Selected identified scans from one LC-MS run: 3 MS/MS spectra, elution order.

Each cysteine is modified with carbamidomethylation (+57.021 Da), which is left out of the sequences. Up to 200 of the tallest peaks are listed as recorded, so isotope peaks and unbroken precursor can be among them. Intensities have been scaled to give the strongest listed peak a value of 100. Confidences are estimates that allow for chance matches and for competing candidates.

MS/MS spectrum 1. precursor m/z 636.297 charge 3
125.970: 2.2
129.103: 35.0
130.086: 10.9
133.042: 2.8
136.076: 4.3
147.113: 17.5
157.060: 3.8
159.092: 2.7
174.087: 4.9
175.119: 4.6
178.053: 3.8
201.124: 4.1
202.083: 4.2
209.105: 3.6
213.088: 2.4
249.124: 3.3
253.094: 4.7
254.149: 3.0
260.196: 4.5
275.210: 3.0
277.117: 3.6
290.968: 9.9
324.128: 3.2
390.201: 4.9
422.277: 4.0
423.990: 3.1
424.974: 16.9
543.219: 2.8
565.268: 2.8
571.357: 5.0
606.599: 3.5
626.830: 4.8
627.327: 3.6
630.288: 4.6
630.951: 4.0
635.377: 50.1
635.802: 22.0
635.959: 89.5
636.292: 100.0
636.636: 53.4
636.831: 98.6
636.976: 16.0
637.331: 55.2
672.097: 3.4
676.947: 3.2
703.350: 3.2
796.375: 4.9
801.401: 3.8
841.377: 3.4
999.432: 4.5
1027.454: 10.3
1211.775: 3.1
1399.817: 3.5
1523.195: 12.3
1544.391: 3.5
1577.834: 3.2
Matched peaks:
129.103  y1-H2O
130.086  y1-NH3
133.042  immonium C(cam)
147.113  y1
174.087  a2
202.083  b2
275.210  y2
324.128  internal AHD
422.277  y3
630.288  parent-NH3+++
1027.454  y9
Shortlist:
  NSLAHDIQADCSGDFKK with an M+1 precursor | 0.90
Modifications: only the fixed ones | Formula: C79H124N24O29S | Monoisotopic mass: 1904.8687 Da | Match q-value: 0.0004 | Source protein: Annexin A7 (nxnA, P24639) | Location: 439-455 | Measured neutral mass: 1905.869 Da (M+1 peak)

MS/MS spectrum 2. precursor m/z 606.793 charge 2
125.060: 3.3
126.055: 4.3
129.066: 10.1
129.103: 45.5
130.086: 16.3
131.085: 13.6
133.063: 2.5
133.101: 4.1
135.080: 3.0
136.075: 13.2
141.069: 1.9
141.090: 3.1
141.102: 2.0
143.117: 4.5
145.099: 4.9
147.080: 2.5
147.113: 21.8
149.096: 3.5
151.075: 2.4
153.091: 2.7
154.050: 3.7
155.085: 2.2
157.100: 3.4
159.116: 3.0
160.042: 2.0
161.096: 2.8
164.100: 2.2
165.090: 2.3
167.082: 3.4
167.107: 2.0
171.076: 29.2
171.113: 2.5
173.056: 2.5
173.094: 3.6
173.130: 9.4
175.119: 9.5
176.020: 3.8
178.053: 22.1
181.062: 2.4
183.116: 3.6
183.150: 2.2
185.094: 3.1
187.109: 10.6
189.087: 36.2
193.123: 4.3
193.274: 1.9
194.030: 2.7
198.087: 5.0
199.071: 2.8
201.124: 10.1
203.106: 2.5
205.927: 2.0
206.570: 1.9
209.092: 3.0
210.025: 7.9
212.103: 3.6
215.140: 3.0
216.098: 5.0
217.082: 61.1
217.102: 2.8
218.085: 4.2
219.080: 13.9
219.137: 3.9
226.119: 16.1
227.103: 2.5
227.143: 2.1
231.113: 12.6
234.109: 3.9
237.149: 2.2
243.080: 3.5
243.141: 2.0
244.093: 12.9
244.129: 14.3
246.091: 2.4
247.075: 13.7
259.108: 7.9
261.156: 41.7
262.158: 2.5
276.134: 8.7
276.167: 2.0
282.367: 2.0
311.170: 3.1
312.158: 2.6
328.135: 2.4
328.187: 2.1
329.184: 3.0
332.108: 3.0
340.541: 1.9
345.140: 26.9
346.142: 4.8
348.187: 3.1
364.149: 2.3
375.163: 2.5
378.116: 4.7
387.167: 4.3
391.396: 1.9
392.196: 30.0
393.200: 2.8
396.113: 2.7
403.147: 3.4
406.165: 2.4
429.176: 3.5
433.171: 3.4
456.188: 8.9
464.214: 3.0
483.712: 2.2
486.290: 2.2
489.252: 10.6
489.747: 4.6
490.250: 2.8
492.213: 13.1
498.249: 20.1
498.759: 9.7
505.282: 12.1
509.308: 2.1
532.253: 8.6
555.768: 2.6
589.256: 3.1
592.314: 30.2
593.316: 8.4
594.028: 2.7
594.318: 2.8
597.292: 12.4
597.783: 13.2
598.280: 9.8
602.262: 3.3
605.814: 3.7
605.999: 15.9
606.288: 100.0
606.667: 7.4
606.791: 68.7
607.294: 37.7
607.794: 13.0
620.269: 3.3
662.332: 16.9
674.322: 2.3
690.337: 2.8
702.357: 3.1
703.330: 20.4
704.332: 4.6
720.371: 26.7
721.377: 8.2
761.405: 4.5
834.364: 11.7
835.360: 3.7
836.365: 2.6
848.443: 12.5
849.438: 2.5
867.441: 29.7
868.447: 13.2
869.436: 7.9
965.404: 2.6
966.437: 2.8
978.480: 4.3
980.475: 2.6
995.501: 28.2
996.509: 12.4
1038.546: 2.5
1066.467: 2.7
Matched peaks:
129.103  y1-H2O
130.086  y1-NH3
147.113  y1
173.130  internal SL-CO
189.087  a2
198.087  internal QS-H2O
199.071  b2-H2O
201.124  internal SL
216.098  internal QS
217.082  b2
218.085  b2 isotope
244.093  internal DQ
244.129  y2-NH3
246.091  internal MN
261.156  y2
262.158  y2 isotope
276.134  internal QF
311.170  internal QSL-H2O
329.184  internal QSL
345.140  b3
346.142  b3 isotope
392.196  y3
393.200  y3 isotope
464.214  a4
489.252  y8-H2O++
492.213  b4
498.249  y8++
505.282  y4
555.768  y9++
592.314  y5
593.316  y5 isotope
594.318  y5 2nd isotope
597.292  parent-H2O++
597.783  parent-NH3++
598.280  parent-NH3++ isotope
602.262  b5-H2O
606.288  parent++
606.791  parent++ isotope
607.294  parent++ 2nd isotope
607.794  parent++ 3rd isotope
620.269  b5
702.357  y6-H2O
720.371  y6
721.377  y6 isotope
867.441  y7
868.447  y7 isotope
978.480  y8-NH3
995.501  y8
996.509  y8 isotope
Shortlist:
  TDQFQSLMNK with an M+1 precursor | 0.99
Modifications: none | Formula: C51H82N14O18S | Monoisotopic mass: 1210.5652 Da | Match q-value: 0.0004 | Source protein: Probable glycine cleavage system H protein 1, mitochondrial (gcvH1, Q54JV8) | Location: 127-136 | Measured neutral mass: 1211.571 Da (M+1 peak)

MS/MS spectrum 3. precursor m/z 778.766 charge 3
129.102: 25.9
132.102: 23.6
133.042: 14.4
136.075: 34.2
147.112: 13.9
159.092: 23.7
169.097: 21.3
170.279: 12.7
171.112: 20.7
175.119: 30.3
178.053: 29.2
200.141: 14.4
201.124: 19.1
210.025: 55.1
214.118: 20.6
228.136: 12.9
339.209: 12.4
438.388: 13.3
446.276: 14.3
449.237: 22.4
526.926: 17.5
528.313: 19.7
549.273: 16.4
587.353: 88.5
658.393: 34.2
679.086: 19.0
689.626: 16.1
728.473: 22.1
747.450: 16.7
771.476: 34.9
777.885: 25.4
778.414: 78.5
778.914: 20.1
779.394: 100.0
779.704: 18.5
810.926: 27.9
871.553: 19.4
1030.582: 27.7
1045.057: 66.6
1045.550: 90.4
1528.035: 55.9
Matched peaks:
132.102  y1
200.141  b2
446.276  b4
728.473  y7
747.450  b7
1045.057  b20++
1045.550  b20++ isotope
Shortlist:
  KAFVTLSPEFEAADVANKIGLI with an M+1 precursor | 0.90
Modifications: none | Formula: C108H173N25O32 | Monoisotopic mass: 2332.2678 Da | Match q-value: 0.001 | Source protein: Large ribosomal subunit protein uL23 (rpl23a, Q54BQ3) | Location: 148-169 | Measured neutral mass: 2333.276 Da (M+1 peak)

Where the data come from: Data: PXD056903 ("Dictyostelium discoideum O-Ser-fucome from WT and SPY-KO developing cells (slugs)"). Sample origin: Dictyostelium discoideum. Recorded for this sample: strain: AX3; genotype: wild type; treatment: immunoprecipitation with anti-O-Ser-fucose antibody; extract: anti-FOS immunoprecipitate. Digestion: trypsin. How were the spectra acquired? On Q Exactive Plus, using HCD.